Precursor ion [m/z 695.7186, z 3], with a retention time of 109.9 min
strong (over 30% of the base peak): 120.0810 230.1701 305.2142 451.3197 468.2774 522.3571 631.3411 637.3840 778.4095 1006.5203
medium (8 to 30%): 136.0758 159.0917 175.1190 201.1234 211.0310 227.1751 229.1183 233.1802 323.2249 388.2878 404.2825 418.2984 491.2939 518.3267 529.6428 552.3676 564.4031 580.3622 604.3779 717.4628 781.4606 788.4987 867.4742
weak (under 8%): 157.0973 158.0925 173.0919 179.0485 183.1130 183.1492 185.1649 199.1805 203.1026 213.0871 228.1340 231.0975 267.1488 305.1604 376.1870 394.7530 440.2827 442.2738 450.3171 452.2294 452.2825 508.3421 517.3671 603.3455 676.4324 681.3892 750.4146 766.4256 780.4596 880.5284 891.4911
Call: [+304.2071]-YYFLDIVTEDAK[+304.2071]
Match probability: 0.99
Other candidates: none in contention
Calculated mass: 2084.1327 Da
Intensity explained: 61%
Stretches of unproven order: I6-V7
Ions assigned: 120.0810 is Imm-F | 136.0758 is Imm-Y | 183.1130 is VT-H2O internal | 201.1234 is VT internal | 203.1026 is TE-CO internal | 213.0871 is TE-H2O internal | 229.1183 is LD internal | 231.0975 is TE internal | 305.2142 is whole tag | 376.1870 is FLD internal | 440.2827 is a1 | 451.3197 is y1 | 468.2774 is b1 | 522.3571 is y2 | 603.3455 is a2 | 631.3411 is b2 | 637.3840 is y3 | 750.4146 is a3 | 766.4256 is y4 | 778.4095 is b3 | 867.4742 is y5 | 891.4911 is b4 | 1006.5203 is b5

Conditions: Source species: Rattus norvegicus. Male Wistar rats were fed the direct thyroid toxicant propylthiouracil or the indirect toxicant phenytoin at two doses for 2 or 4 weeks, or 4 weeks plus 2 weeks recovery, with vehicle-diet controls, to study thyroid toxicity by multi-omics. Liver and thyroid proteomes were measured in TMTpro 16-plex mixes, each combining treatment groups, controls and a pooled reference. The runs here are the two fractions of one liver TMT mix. Recorded for this sample: strain: Wistar (RjHan:WI), male; material: liver; fraction: 1. Cleaved with trypsin. Spectra were acquired by HCD fragmentation; the instrument was Q Exactive HF.